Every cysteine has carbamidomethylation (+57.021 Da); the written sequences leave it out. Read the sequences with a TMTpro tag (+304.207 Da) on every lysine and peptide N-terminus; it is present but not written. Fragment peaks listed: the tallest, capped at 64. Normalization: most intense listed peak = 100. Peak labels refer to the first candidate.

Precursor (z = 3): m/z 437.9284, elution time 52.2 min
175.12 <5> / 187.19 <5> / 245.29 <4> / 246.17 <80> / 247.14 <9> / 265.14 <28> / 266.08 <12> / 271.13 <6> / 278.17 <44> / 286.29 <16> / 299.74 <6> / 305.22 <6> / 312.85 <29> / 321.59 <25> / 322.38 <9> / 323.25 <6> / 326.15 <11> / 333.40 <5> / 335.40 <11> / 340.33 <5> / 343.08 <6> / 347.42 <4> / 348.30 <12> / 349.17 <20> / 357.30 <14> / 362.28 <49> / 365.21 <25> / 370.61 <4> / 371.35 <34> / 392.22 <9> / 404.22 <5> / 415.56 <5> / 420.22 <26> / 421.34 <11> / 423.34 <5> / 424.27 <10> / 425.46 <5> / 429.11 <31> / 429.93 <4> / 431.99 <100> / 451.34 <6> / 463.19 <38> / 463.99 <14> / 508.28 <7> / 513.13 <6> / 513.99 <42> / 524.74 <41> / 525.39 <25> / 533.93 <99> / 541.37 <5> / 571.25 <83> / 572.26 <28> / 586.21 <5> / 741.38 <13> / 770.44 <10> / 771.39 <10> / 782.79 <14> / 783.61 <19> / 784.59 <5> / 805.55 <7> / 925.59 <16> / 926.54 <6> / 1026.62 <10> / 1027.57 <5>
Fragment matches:
| m/z | ion |
|---|---|
| 175.12 | y1 |
| 246.17 | y2 |
| 571.25 | y5 |
| 286.29 | y5++ |
| 771.39 | y7 |
| 404.22 | b1 |
| 541.37 | b2 |
| 271.13 | b2++ |
| 321.59 | b3++ |
| 741.38 | b4 |
| 371.35 | b4++ |
| 420.22 | b5++ |
| 533.93 | b7++ |
| 343.08 | y3-H2O |
| 362.28 | b4-H2O++ |
| 524.74 | b7-H2O++ |
| 431.99 | precursor-H2O+++ |
| 572.26 | y5 M+1 |
First choice: VHTVPLDAR - 99%
Modifications: only the fixed ones
Chemical formula: C52[13C]7H99N15[15N]2O16
Monoisotopic mass: 1310.7631 Da
Error: +0.2 ppm
Intensity explained: 52%
Bond coverage: 7 of 8
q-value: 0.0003
From protein: RISC-loading complex subunit TARBP2 (TARBP2, Q15633)
Organism: Homo sapiens
Precursor neutral mass: 1310.763 Da
Residues the ladder does not order: L6-D7

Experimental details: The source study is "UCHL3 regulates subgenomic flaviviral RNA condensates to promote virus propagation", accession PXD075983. Origin (species): Homo sapiens. The study asks which host proteins associate with Zika virus subgenomic flaviviral RNA (sfRNA) during infection. HEK293 cells expressing a BoxB-tagged sfRNA or a control RNA motif together with the BASU biotin ligase were infected with Zika virus or mock-infected, and biotinylated proteins were captured on streptavidin and quantified by isobaric-labelled LC-MS/MS. Conditions of this sample: strain: HEK293; material: streptavidin pulldown of cell lysate; extract: biotinylated proteins (BASU proximity labelling, streptavidin enrichment); mixed conditions: ZIKV sfRNA-BoxB or control RNA motif, Zika virus or mock infection. The protein sample was treated with trypsin for digestion. Spectra were acquired by CID fragmentation; the instrument was Q Exactive HF. Fragments were measured at unit resolution, so match them within 0.5 m/z.